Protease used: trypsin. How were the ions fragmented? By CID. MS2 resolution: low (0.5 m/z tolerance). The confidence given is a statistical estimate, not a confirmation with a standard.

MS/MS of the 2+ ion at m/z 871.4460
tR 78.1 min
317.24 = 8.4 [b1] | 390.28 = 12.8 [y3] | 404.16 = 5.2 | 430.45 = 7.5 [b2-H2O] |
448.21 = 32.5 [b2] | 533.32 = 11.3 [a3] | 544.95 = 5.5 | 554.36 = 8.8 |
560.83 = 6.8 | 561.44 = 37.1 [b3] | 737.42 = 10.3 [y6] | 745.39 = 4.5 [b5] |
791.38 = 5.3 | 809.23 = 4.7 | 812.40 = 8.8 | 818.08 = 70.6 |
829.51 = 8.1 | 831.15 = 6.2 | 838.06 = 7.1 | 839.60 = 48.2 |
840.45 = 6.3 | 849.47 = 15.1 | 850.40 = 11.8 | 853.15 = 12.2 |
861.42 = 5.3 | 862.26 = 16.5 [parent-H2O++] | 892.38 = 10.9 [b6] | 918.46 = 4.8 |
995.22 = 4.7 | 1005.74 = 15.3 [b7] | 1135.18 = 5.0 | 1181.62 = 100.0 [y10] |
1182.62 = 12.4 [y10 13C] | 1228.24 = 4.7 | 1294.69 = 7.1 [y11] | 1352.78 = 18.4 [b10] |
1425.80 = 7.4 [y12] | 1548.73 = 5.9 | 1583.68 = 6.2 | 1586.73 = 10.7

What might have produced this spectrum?
1. (tmt)-SMIPSFITMDQSR, probability 99%

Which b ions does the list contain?
b1, b2, b3, b5, b6, b7 and b10.

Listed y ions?
y3, y6, y10, y11 and y12.

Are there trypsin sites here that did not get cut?
No site was missed.